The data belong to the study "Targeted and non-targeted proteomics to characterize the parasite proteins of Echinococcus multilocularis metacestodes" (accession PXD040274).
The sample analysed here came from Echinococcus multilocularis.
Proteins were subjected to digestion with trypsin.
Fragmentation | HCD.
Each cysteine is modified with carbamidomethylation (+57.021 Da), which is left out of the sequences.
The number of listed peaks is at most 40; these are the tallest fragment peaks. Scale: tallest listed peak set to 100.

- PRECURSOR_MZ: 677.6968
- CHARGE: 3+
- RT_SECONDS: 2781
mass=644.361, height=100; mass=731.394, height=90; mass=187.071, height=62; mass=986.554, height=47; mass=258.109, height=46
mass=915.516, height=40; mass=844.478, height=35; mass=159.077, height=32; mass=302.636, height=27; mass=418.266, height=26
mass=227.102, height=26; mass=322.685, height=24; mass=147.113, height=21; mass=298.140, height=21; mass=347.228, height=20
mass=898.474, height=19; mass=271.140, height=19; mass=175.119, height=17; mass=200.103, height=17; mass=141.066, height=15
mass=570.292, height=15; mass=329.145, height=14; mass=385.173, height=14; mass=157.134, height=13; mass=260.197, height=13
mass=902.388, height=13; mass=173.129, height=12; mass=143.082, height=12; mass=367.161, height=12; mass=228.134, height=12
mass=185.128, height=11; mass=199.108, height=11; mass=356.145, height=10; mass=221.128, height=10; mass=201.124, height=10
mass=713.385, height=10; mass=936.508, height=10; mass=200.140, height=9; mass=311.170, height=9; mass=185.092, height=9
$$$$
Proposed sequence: GEAAQILNTFAALSPEASLK (0.99)
Elemental formula: C90H147N23O30
Theoretical neutral mass: 2030.0684 Da
Precursor mass error: +0.1 ppm
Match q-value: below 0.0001
Measured neutral mass: 2030.069 Da
Fragment annotation: y1 = 147.113; y2 = 260.197; y3 = 347.228; y4 = 418.266; y6 = 644.361; y6(2+) = 322.685; y7 = 731.394; y8 = 844.478; y9 = 915.516; y10 = 986.554; b2 = 187.071; b3 = 258.109; b4 = 329.145; b6 = 570.292; y4-NH3(2+) = 201.124; y7-H2O = 713.385; a2 = 159.077; int(AA) = 143.082; int(AL-CO) = 157.134; int(SP) = 185.092; int(AL) = 185.128; int(PE-CO) = 199.108; int(AQ) = 200.103; int(LN-CO) = 200.140; int(PE) = 227.102; int(LN) = 228.134; int(AAQ) = 271.140; int(PEA) = 298.140; int(SPEA) = 385.173